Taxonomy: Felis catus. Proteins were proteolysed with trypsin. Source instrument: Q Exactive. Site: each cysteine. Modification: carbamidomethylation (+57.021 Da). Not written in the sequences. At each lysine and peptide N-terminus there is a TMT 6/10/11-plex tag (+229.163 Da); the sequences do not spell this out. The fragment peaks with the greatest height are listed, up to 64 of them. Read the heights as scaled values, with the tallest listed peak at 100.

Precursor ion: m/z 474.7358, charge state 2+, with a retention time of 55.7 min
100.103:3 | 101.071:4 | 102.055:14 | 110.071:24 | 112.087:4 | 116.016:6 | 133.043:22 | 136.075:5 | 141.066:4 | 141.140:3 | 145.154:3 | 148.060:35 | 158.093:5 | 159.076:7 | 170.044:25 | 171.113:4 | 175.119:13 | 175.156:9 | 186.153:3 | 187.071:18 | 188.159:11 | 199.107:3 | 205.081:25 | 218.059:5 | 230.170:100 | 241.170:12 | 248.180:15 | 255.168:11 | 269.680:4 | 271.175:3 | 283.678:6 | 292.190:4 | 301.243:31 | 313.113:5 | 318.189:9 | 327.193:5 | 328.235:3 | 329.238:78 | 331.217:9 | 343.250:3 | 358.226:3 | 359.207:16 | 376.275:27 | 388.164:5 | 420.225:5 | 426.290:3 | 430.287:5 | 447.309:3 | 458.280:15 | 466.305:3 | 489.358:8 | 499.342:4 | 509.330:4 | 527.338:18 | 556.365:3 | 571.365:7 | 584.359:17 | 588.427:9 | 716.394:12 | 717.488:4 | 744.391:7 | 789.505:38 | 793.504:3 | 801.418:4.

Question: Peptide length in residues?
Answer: Length: 7 residues.

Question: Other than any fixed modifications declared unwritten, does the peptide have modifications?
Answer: No, none to report.

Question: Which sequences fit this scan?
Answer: {"VPTGCGE": "confident, 98%"}

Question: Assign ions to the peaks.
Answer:
148.060: y1
205.081: y2
329.238: b1
426.290: b2
527.338: b3
584.359: b4
744.391: b5
801.418: b6
187.071: y2-H2O
509.330: b3-H2O
301.243: a1
499.342: a3
556.365: a4
716.394: a5
102.055: immonium E
133.043: immonium C(cam)
230.170: intact tag

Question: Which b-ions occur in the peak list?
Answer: b1, b2, b3, b4, b5 and b6.